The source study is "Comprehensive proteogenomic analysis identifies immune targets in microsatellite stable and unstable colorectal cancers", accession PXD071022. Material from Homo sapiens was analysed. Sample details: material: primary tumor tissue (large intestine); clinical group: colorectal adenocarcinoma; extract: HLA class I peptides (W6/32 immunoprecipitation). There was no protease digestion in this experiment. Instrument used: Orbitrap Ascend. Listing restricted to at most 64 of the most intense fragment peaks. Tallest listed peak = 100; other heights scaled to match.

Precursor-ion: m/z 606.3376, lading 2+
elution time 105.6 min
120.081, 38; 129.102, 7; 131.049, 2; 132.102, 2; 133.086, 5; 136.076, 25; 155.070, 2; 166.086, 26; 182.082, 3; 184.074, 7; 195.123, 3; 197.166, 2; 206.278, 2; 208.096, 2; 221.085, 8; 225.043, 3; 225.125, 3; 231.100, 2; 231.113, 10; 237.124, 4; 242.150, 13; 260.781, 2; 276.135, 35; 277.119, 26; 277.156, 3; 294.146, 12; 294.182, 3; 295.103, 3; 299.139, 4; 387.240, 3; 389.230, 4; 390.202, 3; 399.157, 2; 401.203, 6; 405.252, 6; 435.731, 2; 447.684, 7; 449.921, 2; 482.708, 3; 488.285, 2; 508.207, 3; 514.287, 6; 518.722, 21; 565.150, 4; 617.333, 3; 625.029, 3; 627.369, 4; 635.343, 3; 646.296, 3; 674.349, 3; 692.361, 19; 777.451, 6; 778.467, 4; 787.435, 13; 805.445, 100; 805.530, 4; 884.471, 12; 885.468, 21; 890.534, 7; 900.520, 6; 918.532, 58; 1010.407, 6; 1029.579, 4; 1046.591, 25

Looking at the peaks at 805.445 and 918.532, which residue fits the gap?
Here the gap is 113.087, a match for leucine or isoleucine (L/I) with its residue mass of 113.084.

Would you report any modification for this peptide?
No, none.

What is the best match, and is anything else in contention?
KYLTEGLLQF
Assignment confidence: confident

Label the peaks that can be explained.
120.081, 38 [Imm-F]; 129.102, 7 [unassigned]; 131.049, 2 [unassigned]; 132.102, 2 [unassigned]; 133.086, 5 [unassigned]; 136.076, 25 [Imm-Y]; 155.070, 2 [unassigned]; 166.086, 26 [y(1)+]; 182.082, 3 [unassigned]; 184.074, 7 [unassigned]; 195.123, 3 [unassigned]; 197.166, 2 [unassigned]; 206.278, 2 [unassigned]; 208.096, 2 [unassigned]; 221.085, 8 [unassigned]; 225.043, 3 [unassigned]; 225.125, 3 [unassigned]; 231.100, 2 [int(TE)]; 231.113, 10 [unassigned]; 237.124, 4 [unassigned]; 242.150, 13 [int(LQ)]; 260.781, 2 [unassigned]; 276.135, 35 [y(2)-H2O+]; 277.119, 26 [y(2)-NH3+]; 277.156, 3 [int(YL)]; 294.146, 12 [y(2)+]; 294.182, 3 [unassigned]; 295.103, 3 [unassigned]; 299.139, 4 [unassigned]; 387.240, 3 [b(3)-H2O+]; 389.230, 4 [unassigned]; 390.202, 3 [y(3)-NH3+]; 399.157, 2 [unassigned]; 401.203, 6 [int(LTEG)]; 405.252, 6 [b(3)+]; 435.731, 2 [unassigned]; 447.684, 7 [unassigned]; 449.921, 2 [unassigned]; 482.708, 3 [unassigned]; 488.285, 2 [b(4)-H2O+]; 508.207, 3 [unassigned]; 514.287, 6 [unassigned]; 518.722, 21 [unassigned]; 565.150, 4 [unassigned]; 617.333, 3 [b(5)-H2O+]; 625.029, 3 [unassigned]; 627.369, 4 [unassigned]; 635.343, 3 [b(5)+]; 646.296, 3 [unassigned]; 674.349, 3 [b(6)-H2O+]; 692.361, 19 [b(6)+]; 777.451, 6 [a(7)+]; 778.467, 4 [unassigned]; 787.435, 13 [b(7)-H2O+]; 805.445, 100 [b(7)+]; 805.530, 4 [unassigned]; 884.471, 12 [unassigned]; 885.468, 21 [unassigned]; 890.534, 7 [a(8)+]; 900.520, 6 [b(8)-H2O+]; 918.532, 58 [b(8)+]; 1010.407, 6 [unassigned]; 1029.579, 4 [unassigned]; 1046.591, 25 [b(9)+]

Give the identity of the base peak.
Ion: b(7)+. m/z: 805.445. Corresponds to the first 7 residues (KYLTEGL), charge 1+.

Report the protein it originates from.
Endoplasmic reticulum membrane sensor NFE2L1 (NFE2L1, Q14494), residues 6 to 15.

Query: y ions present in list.
y1 and y2.